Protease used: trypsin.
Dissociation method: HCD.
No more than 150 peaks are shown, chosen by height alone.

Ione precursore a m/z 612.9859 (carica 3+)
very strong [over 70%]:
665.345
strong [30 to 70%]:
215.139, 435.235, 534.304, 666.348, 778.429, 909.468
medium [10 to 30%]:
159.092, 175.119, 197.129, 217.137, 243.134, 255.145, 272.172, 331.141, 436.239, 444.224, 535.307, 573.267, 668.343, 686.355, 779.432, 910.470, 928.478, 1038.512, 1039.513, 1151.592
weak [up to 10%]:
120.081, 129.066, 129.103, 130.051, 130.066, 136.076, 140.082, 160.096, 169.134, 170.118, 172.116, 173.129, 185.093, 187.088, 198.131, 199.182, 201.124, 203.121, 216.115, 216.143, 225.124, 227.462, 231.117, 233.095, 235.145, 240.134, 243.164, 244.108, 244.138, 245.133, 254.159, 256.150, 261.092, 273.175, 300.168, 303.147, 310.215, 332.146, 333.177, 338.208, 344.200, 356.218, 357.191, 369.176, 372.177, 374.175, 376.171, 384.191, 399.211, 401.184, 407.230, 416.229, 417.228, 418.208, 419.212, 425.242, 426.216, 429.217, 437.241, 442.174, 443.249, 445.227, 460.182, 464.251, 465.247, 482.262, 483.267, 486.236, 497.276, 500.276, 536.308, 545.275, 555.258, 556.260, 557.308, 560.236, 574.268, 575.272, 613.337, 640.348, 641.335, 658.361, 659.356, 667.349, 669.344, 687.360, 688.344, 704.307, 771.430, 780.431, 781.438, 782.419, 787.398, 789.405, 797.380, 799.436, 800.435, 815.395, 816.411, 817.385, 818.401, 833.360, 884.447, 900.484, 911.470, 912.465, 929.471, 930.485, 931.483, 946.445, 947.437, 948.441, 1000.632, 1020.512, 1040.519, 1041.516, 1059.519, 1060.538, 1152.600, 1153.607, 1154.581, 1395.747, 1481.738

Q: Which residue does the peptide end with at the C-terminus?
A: It is arginine (R).

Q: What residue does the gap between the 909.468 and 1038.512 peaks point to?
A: For a gap of 129.044, the match is glutamate (E), with residue mass 129.043.

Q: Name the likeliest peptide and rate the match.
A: EIISGWLEMLMVYPR (confidence 0.99)

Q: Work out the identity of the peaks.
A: 136.076 = imm Y | 159.092 = imm W | 160.096 = imm W iso1 | 173.129 = IS-CO internal | 175.119 = y1 | 201.124 = IS internal | 203.121 = MV-CO internal | 215.139 = a2 | 216.115 = GW-CO internal | 216.143 = a2 iso1 | 217.137 = ML-CO internal | 225.124 = b2-H2O | 231.117 = MV internal | 233.095 = EM-CO internal | 243.134 = b2 | 244.108 = GW internal | 244.138 = b2 iso1 | 245.133 = ML internal | 255.145 = y2-NH3 | 256.150 = y2-NH3 iso1 | 261.092 = EM internal | 272.172 = y2 | 273.175 = y2 iso1 | 300.168 = WL internal | 331.141 = SGW internal | 332.146 = SGW internal iso1 | 333.177 = y5++ | 338.208 = b3-H2O | 344.200 = LMV internal | 356.218 = b3 | 357.191 = GWL internal | 374.175 = LEM internal | 376.171 = MLM internal | 417.228 = y3-H2O | 418.208 = y3-NH3 | 419.212 = y3-NH3 iso1 | 425.242 = b4-H2O | 429.217 = WLE internal | 435.235 = y3 | 436.239 = y3 iso1 | 437.241 = y3 iso2 | 443.249 = b4 | 444.224 = ISGW internal | 445.227 = ISGW internal iso1 | 482.262 = b5-H2O | 483.267 = b5-H2O iso1 | 486.236 = GWLE internal | 500.276 = b5 | 534.304 = y4 | 535.307 = y4 iso1 | 536.308 = y4 iso2 | 658.361 = a6 | 665.345 = y5 | 666.348 = y5 iso1 | 667.349 = y5 iso2 | 668.343 = b6-H2O | 669.344 = b6-H2O iso1 | 686.355 = b6 | 687.360 = b6 iso1 | 778.429 = y6 | 779.432 = y6 iso1 | 780.431 = y6 iso2 | 781.438 = y6 iso3 | 799.436 = b7 | 800.435 = b7 iso1 | 900.484 = a8 | 909.468 = y7 | 910.470 = y7 iso1 | 911.470 = y7 iso2 | 912.465 = y7 iso3 | 928.478 = b8 | 1038.512 = y8 | 1039.513 = y8 iso1 | 1040.519 = y8 iso2 | 1041.516 = y8 iso3 | 1059.519 = b9 | 1151.592 = y9 | 1152.600 = y9 iso1 | 1153.607 = y9 iso2 | 1481.738 = y12

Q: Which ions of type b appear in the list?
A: b2, b3, b4, b5, b6, b7, b8 and b9.

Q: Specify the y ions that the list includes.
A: y1, y2, y3, y4, y5, y6, y7, y8, y9 and y12.

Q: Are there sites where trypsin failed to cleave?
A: None.